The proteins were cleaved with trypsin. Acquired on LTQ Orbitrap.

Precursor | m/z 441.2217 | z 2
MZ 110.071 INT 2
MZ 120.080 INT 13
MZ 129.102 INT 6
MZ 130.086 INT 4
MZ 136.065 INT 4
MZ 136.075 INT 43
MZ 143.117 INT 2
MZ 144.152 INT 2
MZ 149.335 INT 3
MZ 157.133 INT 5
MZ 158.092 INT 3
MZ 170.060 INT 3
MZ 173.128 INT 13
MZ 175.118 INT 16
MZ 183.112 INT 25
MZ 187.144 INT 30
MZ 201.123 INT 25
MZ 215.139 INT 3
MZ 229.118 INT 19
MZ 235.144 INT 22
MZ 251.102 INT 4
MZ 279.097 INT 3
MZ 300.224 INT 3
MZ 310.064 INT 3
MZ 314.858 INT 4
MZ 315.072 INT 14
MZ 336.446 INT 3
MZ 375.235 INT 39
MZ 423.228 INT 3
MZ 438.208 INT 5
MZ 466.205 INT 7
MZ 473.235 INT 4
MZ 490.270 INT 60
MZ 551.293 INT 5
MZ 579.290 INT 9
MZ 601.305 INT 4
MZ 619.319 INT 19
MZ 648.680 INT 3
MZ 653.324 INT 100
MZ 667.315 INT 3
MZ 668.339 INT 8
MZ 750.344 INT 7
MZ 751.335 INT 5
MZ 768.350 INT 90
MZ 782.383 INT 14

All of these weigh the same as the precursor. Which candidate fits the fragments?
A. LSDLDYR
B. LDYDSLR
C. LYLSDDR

B fits best.

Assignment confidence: very high
Marked peaks:
m/z 175.118: y1
m/z 375.235: y3
m/z 653.324: y5
m/z 768.350: y6
m/z 229.118: b2
m/z 158.092: y1-NH3
m/z 473.235: y4-NH3
m/z 750.344: y6-H2O
m/z 201.123: a2
m/z 251.102: DY-CO internal
m/z 279.097: DY internal
m/z 136.075: imm. Y